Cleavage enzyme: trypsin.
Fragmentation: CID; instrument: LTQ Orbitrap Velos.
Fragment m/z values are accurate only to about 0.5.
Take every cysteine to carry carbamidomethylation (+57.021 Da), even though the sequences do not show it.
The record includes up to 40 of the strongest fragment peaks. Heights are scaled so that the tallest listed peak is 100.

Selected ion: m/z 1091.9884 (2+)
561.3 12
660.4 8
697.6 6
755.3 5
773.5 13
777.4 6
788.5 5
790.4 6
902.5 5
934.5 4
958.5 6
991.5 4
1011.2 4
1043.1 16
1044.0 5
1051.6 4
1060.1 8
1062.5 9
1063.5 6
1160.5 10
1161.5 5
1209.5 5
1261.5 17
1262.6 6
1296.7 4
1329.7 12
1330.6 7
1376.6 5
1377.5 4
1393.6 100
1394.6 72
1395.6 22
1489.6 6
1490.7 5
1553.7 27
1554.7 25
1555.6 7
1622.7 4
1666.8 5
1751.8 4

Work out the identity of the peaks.
y4 561.3
y5 +V 660.4
y6 +Q 788.5
y7 +N 902.5
y8 +C 1062.5
y9 +M(+15.99) 1209.5
y10 +S 1296.7
y11 +P 1393.6
y12 +C 1553.7
y12(2+) 777.4
y13 +L 1666.8
y15(2+) +SN 934.5
b7 790.4
b14 1622.7
y11-17 1376.6
b7-17 773.5
y8 13C 1063.5
y11 13C 1394.6
y12 13C 1554.7

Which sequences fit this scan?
{"SDLSNLCPSM(+15.99)CNQVSWLR": 0.99}

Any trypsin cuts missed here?
There are none.

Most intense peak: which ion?
Peak at m/z 1393.6, assigned y11: the last 11 residues (PSMCNQVSWLR), charge 1+.